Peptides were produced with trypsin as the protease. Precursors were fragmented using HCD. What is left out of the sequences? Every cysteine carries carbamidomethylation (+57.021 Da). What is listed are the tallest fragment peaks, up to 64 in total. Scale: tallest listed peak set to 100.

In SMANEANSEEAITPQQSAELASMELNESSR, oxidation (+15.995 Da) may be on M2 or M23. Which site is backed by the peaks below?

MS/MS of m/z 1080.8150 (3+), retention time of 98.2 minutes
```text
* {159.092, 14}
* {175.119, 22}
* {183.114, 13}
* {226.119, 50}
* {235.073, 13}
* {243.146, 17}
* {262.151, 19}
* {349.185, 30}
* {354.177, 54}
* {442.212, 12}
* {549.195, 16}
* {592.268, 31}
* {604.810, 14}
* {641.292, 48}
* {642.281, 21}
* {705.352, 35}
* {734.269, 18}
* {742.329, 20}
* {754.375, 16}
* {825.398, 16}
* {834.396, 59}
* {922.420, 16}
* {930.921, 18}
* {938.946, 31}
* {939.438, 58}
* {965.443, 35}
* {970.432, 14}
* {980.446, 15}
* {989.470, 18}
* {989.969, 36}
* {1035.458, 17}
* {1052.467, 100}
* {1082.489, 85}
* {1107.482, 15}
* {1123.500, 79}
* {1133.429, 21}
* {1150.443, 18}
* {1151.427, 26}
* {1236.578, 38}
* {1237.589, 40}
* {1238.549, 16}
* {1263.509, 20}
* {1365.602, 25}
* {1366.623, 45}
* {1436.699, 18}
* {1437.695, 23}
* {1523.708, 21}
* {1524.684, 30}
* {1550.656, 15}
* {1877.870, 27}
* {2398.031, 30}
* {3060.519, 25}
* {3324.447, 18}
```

The modification is located at M2, i.e. SM(ox)ANEANSEEAITPQQSAELASMELNESSR. Localization to M2 is in line with y9 at 1052.467, y10 at 1123.500 and y11 at 1236.578; localization to M23 is not.

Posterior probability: 99%
Peak assignments: 175.12 = y1; 226.12 = int(PQ); 235.07 = b2; 262.15 = y2; 349.19 = y3; 354.18 = int(PQQ); 549.20 = b5; 592.27 = y5; 641.29 = int(PQQSAE); 705.35 = y6; 734.27 = b7; 834.40 = y7; 938.95 = y17++; 965.44 = y8; 980.45 = y18-H2O++; 989.47 = y18++; 989.97 = y18++ M+1; 1035.46 = y9-NH3; 1052.47 = y9; 1123.50 = y10; 1150.44 = b11; 1236.58 = y11; 1237.59 = y11 M+1; 1263.51 = b12; 1523.71 = y14